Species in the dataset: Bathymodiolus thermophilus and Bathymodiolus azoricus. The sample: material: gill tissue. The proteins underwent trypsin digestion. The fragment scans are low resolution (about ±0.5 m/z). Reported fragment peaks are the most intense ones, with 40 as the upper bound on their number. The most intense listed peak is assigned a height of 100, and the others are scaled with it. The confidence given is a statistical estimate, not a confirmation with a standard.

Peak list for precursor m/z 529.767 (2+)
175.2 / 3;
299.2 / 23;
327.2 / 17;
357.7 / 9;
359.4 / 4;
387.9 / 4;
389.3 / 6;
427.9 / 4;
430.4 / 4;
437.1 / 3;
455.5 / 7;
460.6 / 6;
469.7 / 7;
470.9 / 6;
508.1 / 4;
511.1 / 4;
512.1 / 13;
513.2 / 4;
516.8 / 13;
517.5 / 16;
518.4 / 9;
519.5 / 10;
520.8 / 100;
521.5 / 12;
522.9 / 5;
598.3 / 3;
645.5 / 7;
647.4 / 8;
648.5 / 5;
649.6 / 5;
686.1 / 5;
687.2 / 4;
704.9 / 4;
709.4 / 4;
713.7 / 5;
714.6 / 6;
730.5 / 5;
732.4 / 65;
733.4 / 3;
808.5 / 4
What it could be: {"YYSQSAALR": "99%"}
Monoisotopic mass: 1057.5193 Da; Explained intensity: 60%; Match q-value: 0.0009
Identified fragments: 175.2 y1, 299.2 a2, 327.2 b2, 357.7 y7-H2O 2+, 359.4 y3, 430.4 y4, 517.5 y5, 520.8 precursor-H2O 2+, 645.5 y6, 714.6 y7-H2O, 732.4 y7, 733.4 y7 iso1